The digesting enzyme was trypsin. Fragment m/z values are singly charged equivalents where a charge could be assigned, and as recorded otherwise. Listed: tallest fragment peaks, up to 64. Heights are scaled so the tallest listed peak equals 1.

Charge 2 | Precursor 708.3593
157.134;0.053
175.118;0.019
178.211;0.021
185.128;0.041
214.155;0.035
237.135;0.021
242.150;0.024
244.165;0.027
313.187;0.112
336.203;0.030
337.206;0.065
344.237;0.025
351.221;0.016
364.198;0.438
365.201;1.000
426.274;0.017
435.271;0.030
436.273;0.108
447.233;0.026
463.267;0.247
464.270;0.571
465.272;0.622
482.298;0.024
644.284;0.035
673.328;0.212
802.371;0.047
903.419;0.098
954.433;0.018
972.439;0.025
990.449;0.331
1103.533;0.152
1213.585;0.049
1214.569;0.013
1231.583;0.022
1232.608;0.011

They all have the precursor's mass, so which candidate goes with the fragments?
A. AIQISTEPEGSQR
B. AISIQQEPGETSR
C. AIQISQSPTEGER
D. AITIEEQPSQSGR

The answer is AIQISTEPEGSQR, option A.

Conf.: confident
Matched peaks:
* 157.13 = a2
* 175.12 = y1
* 185.13 = b2
* 313.19 = b3
* 426.27 = b4
* 447.23 = y4
* 673.33 = y6
* 802.37 = y7
* 903.42 = y8
* 972.44 = y9-H2O
* 990.45 = y9
* 1103.53 = y10
* 1213.59 = y11-H2O
* 1214.57 = y11-NH3
* 1231.58 = y11